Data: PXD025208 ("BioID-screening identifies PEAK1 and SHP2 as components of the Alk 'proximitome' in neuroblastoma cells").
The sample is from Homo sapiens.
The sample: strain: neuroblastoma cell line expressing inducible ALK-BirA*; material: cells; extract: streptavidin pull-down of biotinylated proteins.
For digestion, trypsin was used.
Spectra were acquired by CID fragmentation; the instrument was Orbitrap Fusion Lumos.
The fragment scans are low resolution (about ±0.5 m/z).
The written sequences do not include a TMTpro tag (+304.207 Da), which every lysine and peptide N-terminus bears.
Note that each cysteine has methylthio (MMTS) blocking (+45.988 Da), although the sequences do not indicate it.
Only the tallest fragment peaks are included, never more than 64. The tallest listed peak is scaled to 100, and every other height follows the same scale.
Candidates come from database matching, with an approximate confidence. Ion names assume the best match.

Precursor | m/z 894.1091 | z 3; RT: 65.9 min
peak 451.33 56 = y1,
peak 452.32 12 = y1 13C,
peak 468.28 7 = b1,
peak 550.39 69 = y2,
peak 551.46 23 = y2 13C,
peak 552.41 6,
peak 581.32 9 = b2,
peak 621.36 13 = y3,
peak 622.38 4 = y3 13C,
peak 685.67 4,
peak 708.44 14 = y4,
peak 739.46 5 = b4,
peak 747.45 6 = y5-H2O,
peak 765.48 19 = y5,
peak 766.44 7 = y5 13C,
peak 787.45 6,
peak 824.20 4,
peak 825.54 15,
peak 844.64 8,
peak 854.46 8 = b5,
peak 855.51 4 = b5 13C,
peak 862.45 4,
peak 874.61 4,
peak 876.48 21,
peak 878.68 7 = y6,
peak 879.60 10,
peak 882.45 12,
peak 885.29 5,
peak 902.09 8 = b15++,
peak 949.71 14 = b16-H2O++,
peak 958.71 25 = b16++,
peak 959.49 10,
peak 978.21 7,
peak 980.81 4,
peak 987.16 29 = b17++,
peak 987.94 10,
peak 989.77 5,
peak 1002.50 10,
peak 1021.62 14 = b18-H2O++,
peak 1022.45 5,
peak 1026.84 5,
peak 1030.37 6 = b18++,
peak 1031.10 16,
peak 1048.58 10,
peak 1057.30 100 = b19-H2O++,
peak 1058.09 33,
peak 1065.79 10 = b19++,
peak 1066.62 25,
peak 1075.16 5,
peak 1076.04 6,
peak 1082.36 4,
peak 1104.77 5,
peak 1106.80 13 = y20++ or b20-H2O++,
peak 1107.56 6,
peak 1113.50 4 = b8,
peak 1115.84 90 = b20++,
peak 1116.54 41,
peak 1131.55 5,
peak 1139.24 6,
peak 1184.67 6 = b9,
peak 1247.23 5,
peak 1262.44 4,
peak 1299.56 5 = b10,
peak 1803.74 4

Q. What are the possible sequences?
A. YLSADSGDADDSDADLGSAVK (prob. 99%)

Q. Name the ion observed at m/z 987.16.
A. The peak at m/z 987.16 is b17++: the first 17 residues (YLSADSGDADDSDADLG), charge 2+.

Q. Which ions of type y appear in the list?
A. y1, y2, y3, y4, y5 and y6.